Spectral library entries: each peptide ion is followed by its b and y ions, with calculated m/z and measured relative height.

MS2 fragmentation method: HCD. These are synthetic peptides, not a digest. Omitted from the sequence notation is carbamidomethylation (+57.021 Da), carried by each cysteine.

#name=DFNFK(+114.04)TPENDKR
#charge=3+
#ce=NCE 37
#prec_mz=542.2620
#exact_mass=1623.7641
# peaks
175.119:20 = y1
263.103:13 = b2
303.214:49 = y2
377.146:7 = b3
379.693:19 = y6^2
418.241:4 = y3
430.217:8 = y7^2
524.214:2 = b4
532.284:17 = y4
551.286:4 = y8^2
624.820:5 = y9^2
661.326:13 = y5
758.379:100 = y6
766.352:2 = b5
859.427:42 = y7
1101.565:7 = y8

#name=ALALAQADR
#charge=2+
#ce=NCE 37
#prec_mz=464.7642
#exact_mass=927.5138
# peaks
175.119:46 = y1
185.128:100 = b2
256.166:39 = b3
290.146:4 = y2
361.183:12 = y3
369.250:1 = b4
489.242:21 = y4
560.279:65 = y5
673.363:31 = y6
744.400:54 = y7

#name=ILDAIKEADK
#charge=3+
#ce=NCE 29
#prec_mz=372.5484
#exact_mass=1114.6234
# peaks
147.113:39 = y1
227.175:8 = b2
262.140:18 = y2
295.661:9 = y5^2
333.177:29 = y3
342.202:6 = b3
352.203:13 = y6^2
387.721:43 = y7^2
413.239:6 = b4
445.235:71 = y8^2
462.219:57 = y4
501.777:49 = y9^2
590.314:100 = y5
703.398:40 = y6
774.436:45 = y7
889.463:45 = y8

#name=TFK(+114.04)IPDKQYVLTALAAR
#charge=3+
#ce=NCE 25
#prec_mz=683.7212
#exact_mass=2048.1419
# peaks
175.119:8 = y1
249.123:19 = b2
317.193:12 = y3
430.277:21 = y4
491.261:34 = b3
501.314:37 = y5
536.793:12 = b8^2
602.362:78 = y6
604.345:56 = b4
618.325:30 = b9^2
667.859:37 = b10^2
674.883:24 = y12^2
715.446:99 = y7
723.409:100 = y13^2
724.401:31 = b11^2
774.925:10 = b12^2
779.951:55 = y14^2
814.515:28 = y8
901.020:51 = y15^2
977.578:20 = y9
1072.579:6 = b8

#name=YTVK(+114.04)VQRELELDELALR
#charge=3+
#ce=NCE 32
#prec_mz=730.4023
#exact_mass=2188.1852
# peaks
175.119:15 = y1
265.118:27 = b2
288.203:4 = y2
359.240:10 = y3
472.324:18 = y4
495.280:3 = b7^2
559.801:6 = b8^2
601.367:37 = y5
606.325:5 = b4
616.343:4 = b9^2
678.878:19 = y11^2
680.865:5 = b10^2
705.393:4 = b5
716.394:38 = y6
737.407:1 = b11^2
742.907:38 = y12^2
792.441:84 = y13^2
794.920:1 = b12^2
829.478:35 = y7
913.510:100 = y14^2
958.520:28 = y8
963.044:90 = y15^2
989.553:1 = b7
1013.568:42 = y16^2
1071.604:8 = y9
1118.595:3 = b8
1200.647:5 = y10
1231.679:1 = b9
1360.722:3 = b10

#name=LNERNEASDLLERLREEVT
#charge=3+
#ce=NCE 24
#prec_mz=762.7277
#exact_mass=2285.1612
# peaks
120.066:6 = y1
219.134:3 = y2
228.134:3 = b2
451.756:14 = y7^2
513.278:2 = b4
515.233:4 = b9^2
571.775:2 = b10^2
629.362:100 = y10^2
730.391:2 = y12^2
756.363:8 = b6
765.910:16 = y13^2
827.431:3 = b14^2
887.453:5 = y15^2
1029.460:28 = b9
1384.670:4 = b12

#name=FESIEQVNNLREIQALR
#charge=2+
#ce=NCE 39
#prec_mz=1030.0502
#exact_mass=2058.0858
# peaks
175.119:100 = y1
277.118:93 = b2
288.203:10 = y2
359.240:14 = y3
364.150:76 = b3
477.234:7 = b4
487.299:15 = y4
499.809:4 = y8^2
600.383:25 = y5
606.277:6 = b5
613.852:5 = y10^2
663.386:4 = y11^2
727.415:24 = y12^2
729.425:22 = y6
791.937:5 = y13^2
833.404:4 = b7
848.479:6 = y14^2
891.995:21 = y15^2
1226.696:3 = y10
1453.823:3 = y12
1459.718:4 = b12
1700.860:4 = b14
1884.981:4 = b16